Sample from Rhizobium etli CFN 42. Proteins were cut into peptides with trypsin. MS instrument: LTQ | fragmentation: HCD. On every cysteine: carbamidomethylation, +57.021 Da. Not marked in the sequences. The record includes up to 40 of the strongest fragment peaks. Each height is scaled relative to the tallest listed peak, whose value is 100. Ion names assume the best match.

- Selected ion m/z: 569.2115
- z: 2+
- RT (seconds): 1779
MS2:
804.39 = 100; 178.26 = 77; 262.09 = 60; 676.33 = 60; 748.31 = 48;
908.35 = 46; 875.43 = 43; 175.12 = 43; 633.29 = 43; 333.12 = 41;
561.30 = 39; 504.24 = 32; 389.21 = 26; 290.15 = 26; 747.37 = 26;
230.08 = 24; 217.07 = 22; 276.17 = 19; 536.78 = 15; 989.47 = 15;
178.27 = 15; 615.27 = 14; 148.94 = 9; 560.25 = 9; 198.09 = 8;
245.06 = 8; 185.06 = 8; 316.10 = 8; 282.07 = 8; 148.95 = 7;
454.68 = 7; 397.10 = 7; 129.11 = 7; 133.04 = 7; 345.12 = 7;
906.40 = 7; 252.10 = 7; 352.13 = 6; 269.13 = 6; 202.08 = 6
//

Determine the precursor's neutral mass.
Take the m/z, subtract 1.00728, multiply what remains by 2, and you get 1136.408 Da.

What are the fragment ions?
imm. C(cam) 133.04, y1 175.12, a2 202.08, b2 230.08, y2 290.15, y3 389.21, y7++ 454.68, y4 504.24, y5-H2O 615.27, y5 633.29, y6 748.31, y7 908.35

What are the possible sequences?
DNCDEDVDR, probability 0.99

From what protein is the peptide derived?
Cysteine desulfurase (RHE_PD00222, Q79BF2), residues 358 to 366.

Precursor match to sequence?
We calculate m/z 569.2093, so the error is +3.9 ppm.

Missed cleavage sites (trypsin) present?
No.

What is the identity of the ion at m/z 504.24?
The peak at m/z 504.24 is the ion y4, which here means the last 4 residues (DVDR), charge 1+.